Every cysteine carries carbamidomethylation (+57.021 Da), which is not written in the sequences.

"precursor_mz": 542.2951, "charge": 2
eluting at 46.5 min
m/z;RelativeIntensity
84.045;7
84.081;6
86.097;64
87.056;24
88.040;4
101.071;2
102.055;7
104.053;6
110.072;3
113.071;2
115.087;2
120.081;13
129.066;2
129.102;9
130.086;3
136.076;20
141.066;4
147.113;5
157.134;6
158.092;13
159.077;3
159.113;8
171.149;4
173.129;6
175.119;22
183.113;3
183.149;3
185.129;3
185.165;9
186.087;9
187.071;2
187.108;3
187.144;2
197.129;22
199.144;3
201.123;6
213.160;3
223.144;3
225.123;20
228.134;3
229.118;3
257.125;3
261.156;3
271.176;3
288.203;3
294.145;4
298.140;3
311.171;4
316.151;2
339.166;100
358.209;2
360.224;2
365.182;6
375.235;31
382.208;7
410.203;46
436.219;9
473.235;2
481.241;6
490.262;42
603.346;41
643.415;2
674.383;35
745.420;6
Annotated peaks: {"y1 +R": 175.12, "y2 +L": 288.20, "y3 +S": 375.24, "y4 +D": 490.26, "y5 +I": 603.35, "y6 +A": 674.38, "y7 +A": 745.42, "b2 +(-17.03)-QL": 225.12, "b3 +N": 339.17, "b4 +A": 410.20, "b5 +A": 481.24, "y1-NH3": 158.09, "y2-NH3": 271.18, "y3-NH3": 358.21, "y4-NH3": 473.24, "a1": 84.05, "a2": 197.13, "a3": 311.17, "a4": 382.21, "AI-CO internal": 157.13, "SL-CO internal": 173.13, "SL-H2O internal": 183.11, "AI internal": 185.13, "NA internal": 186.09, "SL internal": 201.12, "LN internal": 228.13, "ID internal": 229.12, "NAA internal": 257.13, "IDS-H2O internal": 298.14, "IDS internal": 316.15, "immonium L/I": 86.10, "immonium N": 87.06, "immonium D": 88.04, "immonium Q": 101.07}
Top hit: (-17.03)-QLNAAIDSLR (prob. 99%)
Chemical formula: C46H78N14O16 | Monoisotopic mass: 1082.5720 Da | Precursor mass error: +3.3 ppm | Matched intensity: 78% | Bond coverage: 8 of 9 | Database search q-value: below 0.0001 | Protein: Arginine/ornithine periplasmic binding protein-dependent transporter (aotJ, B6EH61) | Neutral mass: 1082.576 Da | Residues the ladder does not order: Q1-L2

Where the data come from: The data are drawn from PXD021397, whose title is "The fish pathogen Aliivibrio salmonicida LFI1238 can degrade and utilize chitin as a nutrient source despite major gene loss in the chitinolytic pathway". Material from Aliivibrio salmonicida LFI1238 was analysed. Recorded for this sample: strain: LFI1238; medium: minimal medium with 1% beta-chitin as sole carbon source; time: mid-exponential phase. Digestion enzyme: trypsin. Which instrument and fragmentation? Q Exactive and HCD.